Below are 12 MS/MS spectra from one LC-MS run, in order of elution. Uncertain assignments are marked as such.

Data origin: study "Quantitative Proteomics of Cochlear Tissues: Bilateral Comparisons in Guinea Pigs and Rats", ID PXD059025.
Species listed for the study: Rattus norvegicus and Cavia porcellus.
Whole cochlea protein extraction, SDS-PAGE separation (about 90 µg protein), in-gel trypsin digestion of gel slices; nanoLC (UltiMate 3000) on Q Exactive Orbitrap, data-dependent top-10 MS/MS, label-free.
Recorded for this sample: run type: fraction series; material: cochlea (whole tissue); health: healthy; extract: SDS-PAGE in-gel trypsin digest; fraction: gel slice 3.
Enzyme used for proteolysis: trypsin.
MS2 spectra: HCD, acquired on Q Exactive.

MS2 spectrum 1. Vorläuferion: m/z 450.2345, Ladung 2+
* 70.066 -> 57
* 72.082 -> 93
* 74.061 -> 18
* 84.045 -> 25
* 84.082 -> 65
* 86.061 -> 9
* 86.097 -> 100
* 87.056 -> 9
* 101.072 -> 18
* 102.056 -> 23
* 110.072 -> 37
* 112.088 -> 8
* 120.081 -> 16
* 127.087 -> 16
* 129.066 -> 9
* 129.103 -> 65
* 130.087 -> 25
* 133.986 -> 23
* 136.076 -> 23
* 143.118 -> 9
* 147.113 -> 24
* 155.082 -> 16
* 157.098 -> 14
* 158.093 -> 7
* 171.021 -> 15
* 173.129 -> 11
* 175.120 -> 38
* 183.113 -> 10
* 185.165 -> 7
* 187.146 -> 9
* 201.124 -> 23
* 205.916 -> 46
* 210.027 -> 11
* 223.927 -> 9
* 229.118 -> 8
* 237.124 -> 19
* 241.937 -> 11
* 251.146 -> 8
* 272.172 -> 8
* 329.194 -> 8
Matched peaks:
70.07	Imm-P
72.08	Imm-V
84.05	Imm-E-18
87.06	Imm-N
102.06	Imm-E
112.09	Imm-R-17
158.09	y(1)-17
175.12	y(1)
201.12	a(2)
229.12	b(2)
272.17	y(2)
329.19	y(3)
Suggested sequence: VEENVGPR [35%]
Observed mass: 898.454 Da

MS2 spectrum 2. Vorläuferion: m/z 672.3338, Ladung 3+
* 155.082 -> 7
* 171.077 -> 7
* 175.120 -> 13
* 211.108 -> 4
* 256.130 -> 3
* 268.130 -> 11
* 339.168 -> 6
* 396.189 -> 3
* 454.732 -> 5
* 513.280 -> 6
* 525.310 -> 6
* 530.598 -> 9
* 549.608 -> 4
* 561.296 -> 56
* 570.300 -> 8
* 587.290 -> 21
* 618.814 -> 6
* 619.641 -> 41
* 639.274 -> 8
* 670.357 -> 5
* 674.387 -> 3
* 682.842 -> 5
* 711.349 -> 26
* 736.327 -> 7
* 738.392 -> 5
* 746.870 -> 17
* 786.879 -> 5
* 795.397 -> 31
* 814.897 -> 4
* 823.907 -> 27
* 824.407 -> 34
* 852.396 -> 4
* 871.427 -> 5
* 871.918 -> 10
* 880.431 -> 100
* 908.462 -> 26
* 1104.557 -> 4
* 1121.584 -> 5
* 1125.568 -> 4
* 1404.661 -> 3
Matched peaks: none
Suggested sequence: unidentified
Observed mass: 2013.980 Da

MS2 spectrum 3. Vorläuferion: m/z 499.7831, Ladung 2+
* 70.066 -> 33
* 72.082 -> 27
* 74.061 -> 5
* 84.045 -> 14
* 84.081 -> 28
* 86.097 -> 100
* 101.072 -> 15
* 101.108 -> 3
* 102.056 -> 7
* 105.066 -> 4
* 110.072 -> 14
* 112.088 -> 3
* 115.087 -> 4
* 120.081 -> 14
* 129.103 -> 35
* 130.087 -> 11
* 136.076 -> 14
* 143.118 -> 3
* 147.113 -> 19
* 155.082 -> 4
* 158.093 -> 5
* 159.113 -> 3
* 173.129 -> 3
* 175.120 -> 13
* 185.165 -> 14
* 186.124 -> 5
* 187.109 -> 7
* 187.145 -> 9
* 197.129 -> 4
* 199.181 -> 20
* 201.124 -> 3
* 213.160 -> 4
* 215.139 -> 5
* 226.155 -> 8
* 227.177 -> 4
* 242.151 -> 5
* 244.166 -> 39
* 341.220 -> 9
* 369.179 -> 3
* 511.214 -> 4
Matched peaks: none
Suggested sequence: unassigned
Observed mass: 997.552 Da

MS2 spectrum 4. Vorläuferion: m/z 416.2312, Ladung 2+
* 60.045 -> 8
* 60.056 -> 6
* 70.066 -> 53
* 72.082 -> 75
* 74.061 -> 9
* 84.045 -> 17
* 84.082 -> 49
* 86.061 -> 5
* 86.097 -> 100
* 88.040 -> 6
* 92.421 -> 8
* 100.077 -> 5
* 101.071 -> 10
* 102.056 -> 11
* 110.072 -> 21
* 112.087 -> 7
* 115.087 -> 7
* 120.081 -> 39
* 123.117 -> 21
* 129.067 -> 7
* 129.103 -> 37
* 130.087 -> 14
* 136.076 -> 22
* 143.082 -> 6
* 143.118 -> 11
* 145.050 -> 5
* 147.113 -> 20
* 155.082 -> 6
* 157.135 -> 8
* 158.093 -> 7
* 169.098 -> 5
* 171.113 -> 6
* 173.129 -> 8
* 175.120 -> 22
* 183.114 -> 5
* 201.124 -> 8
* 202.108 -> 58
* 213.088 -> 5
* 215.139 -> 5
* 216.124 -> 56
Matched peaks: none
Suggested sequence: unidentified
Observed mass: 830.448 Da

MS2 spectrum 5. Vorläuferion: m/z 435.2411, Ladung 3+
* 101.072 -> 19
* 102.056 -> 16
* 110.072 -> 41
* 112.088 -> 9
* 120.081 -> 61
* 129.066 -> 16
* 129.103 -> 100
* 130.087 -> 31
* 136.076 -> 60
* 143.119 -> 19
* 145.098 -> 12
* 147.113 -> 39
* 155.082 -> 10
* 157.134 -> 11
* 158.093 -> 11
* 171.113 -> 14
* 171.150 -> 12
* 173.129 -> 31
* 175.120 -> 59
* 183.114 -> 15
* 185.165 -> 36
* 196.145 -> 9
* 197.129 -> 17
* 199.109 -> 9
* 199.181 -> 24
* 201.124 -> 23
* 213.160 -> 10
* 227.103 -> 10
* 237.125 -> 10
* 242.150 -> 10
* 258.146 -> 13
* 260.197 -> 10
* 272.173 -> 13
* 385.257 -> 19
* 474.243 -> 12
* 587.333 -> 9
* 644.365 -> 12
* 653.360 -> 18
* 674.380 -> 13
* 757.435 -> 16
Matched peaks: none
Suggested sequence: none found
Observed mass: 1302.701 Da

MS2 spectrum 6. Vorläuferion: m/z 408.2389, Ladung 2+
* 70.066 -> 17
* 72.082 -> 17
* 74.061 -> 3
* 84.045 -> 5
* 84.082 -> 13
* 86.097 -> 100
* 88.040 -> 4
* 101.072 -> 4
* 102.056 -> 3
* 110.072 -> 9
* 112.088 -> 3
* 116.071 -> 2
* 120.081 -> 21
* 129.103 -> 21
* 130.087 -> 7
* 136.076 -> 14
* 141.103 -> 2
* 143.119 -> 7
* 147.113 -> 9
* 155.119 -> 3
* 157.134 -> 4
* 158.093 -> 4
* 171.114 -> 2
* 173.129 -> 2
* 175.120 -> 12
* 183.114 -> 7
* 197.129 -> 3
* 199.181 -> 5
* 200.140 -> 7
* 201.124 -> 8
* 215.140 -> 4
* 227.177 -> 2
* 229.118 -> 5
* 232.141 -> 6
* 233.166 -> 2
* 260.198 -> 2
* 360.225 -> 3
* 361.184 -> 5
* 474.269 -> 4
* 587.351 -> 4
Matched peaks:
84.05	Imm-E-18
86.10	Imm-L/I
88.04	Imm-D
102.06	Imm-E
112.09	Imm-R-17
158.09	y(1)-17
175.12	y(1)
199.18	int(LL-28)
201.12	a(2)
227.18	int(LL)
229.12	b(2)
232.14	y(2)
361.18	y(3)
474.27	y(4)
587.35	y(5)
Suggested sequence: LDLLEGR [85%]
Elemental formula: C35H62N10O12
Intensity explained: 48%
Observed mass: 814.463 Da

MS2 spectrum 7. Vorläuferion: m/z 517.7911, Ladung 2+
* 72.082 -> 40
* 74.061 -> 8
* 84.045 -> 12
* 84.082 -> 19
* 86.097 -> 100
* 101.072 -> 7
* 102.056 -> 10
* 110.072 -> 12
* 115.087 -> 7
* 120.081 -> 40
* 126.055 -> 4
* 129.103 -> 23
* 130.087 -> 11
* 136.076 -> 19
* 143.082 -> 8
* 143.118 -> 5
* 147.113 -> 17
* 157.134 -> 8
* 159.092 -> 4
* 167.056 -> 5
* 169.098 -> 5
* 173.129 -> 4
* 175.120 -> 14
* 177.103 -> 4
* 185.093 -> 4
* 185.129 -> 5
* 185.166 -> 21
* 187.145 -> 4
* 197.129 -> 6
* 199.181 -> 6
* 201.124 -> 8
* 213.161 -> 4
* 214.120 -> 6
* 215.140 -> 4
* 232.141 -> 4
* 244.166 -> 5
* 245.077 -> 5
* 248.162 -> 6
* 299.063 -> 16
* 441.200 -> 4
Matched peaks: none
Suggested sequence: no reliable match
Observed mass: 1033.568 Da

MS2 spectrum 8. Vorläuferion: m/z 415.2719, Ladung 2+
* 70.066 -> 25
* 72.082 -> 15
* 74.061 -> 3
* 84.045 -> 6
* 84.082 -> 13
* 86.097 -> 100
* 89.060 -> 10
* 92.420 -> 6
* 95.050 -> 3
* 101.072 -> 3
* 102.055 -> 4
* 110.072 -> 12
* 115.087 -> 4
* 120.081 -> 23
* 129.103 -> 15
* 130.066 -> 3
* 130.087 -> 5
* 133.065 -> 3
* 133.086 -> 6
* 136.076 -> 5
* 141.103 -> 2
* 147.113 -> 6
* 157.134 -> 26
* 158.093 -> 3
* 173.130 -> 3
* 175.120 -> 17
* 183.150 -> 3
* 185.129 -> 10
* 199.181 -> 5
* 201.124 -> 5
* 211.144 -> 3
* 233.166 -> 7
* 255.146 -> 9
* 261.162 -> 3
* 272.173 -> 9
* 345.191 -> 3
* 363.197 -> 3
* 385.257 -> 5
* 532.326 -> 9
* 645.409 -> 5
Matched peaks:
70.07	Imm-P
86.10	Imm-L/I
120.08	Imm-F
157.13	a(2)
158.09	y(1)-17
175.12	y(1)
183.15	int(IP-28)
185.13	b(2)
211.14	int(IP)
233.17	int(LF-28)
255.15	y(2)-17
261.16	int(LF)
272.17	y(2)
385.26	y(3)
532.33	y(4)
645.41	y(5)
Suggested sequence: ALLFIPR [85%]
Elemental formula: C41H68N10O8
Intensity explained: 65%
Observed mass: 828.529 Da

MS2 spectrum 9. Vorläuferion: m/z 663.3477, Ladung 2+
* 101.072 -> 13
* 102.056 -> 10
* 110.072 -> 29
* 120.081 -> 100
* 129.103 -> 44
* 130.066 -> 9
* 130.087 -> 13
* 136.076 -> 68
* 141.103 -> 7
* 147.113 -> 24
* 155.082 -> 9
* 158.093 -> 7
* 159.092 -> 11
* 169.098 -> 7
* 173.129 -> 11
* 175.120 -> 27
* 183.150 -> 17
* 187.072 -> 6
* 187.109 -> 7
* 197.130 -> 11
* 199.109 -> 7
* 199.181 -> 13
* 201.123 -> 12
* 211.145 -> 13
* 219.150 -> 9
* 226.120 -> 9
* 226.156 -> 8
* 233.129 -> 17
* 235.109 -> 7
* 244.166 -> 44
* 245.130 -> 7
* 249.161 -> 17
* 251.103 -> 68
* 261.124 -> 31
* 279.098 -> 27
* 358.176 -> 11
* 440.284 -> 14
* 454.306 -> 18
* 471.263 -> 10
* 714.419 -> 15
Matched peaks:
120.08	Imm-F
129.10	y(1)-18
130.09	y(1)-17
136.08	Imm-Y
147.11	y(1)
169.10	int(SV-18)
183.15	int(PL-28)
187.11	int(SV)
197.13	int(VP)
211.15	int(PL)
226.16	y(2)-18
233.13	int(PY-28)
235.11	int(FS)
244.17	y(2)
251.10	a(2)
261.12	int(PY)
279.10	b(2)
358.18	int(PYP)
454.31	y(4)
471.26	int(PYPL)
714.42	y(6)
Suggested sequence: DYFSVPYPLPK [85%]
Elemental formula: C66H92N12O17
Intensity explained: 71%
Species: Cavia porcellus
Observed mass: 1324.681 Da

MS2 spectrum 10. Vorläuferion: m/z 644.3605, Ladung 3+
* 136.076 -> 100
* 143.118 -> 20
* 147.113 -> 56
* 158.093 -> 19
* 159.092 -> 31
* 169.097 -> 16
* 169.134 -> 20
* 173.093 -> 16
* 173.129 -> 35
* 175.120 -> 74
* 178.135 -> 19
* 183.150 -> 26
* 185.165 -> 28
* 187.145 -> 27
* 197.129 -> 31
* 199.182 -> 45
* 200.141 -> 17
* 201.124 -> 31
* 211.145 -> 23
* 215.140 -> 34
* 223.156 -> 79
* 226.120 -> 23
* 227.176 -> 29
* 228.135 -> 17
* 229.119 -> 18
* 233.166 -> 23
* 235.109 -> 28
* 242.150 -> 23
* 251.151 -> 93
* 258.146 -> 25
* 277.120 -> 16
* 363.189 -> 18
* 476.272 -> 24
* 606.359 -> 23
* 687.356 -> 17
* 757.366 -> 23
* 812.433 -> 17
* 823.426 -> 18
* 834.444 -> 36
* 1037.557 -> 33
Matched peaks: none
Suggested sequence: none found
Observed mass: 1930.060 Da

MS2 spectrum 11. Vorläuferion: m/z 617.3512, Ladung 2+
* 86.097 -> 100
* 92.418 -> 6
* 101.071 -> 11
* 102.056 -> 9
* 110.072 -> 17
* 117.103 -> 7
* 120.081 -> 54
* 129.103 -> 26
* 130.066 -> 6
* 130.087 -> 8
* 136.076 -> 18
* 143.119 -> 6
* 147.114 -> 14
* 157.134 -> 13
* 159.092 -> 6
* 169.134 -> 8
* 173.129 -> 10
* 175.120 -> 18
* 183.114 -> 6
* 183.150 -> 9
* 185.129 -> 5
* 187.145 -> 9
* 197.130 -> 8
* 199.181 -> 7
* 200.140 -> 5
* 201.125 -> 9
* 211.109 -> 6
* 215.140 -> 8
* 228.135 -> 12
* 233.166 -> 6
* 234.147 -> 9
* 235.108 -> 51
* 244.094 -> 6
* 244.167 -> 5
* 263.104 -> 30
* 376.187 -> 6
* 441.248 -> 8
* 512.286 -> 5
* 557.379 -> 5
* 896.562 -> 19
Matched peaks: none
Suggested sequence: unassigned
Observed mass: 1232.688 Da

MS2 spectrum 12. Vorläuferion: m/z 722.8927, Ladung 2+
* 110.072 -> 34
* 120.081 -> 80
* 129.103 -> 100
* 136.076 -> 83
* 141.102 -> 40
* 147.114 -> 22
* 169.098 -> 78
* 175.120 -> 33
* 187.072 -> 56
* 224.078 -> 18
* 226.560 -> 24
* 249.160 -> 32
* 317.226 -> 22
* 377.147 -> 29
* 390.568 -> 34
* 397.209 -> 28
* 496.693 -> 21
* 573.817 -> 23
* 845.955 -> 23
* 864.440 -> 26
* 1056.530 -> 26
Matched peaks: none
Suggested sequence: unidentified
Observed mass: 1443.771 Da